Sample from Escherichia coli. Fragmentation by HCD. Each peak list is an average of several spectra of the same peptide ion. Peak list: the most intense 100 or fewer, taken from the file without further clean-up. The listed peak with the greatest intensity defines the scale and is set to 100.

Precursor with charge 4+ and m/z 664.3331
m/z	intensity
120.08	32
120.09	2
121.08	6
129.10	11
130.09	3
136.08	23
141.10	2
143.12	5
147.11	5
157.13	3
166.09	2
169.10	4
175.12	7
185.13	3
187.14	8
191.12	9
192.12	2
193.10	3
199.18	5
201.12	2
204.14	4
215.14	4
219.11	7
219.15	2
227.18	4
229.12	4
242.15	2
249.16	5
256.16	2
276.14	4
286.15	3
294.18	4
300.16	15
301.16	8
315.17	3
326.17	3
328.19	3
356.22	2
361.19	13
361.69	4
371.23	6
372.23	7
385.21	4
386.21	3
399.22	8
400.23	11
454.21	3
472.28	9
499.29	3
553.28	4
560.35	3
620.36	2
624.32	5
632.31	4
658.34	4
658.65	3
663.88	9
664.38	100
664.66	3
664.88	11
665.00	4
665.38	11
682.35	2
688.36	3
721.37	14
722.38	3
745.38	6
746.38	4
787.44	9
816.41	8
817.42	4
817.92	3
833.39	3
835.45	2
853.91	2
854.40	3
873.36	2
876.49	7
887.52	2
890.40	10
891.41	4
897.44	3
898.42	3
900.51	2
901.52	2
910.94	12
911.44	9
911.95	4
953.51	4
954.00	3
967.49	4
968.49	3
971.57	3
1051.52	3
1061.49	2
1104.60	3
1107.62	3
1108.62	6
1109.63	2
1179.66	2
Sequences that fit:
#1 KLGPYEFIC[Carbamidomethyl]TGRPDEGIPAVC[Carbamidomethyl]FK, 0.99
Calculated mass: 2653.3033 Da; Share of listed intensity explained: 31%; Cleavages seen: 11 of 22; Order not fixed by the main ion series: L2-E6, C9-G16
Fragment ions: 120.08 immonium F; 136.08 immonium Y; 300.16 int. EGI; 721.37 y_6; 361.19 y_6(2+); 910.94 b_16(2+); 129.10 y_1-H2O; 911.44 b_16(2+) M+1; 121.08 immonium F M+1; 624.32 y_5; 147.11 y_1; 361.69 y_6(2+) M+1; 911.95 b_16(2+) M+2; 553.28 y_4; 967.49 b_17(2+); 632.31 y_22(4+); 294.18 y_2; 454.21 y_3; 722.38 y_6 M+1; 688.36 b_6; 1051.52 b_19(2+); 854.40 y_15(2+) M+1; 130.09 y_1-NH3; 835.45 b_7; 853.91 y_15(2+); 141.10 b_3-H2O(2+)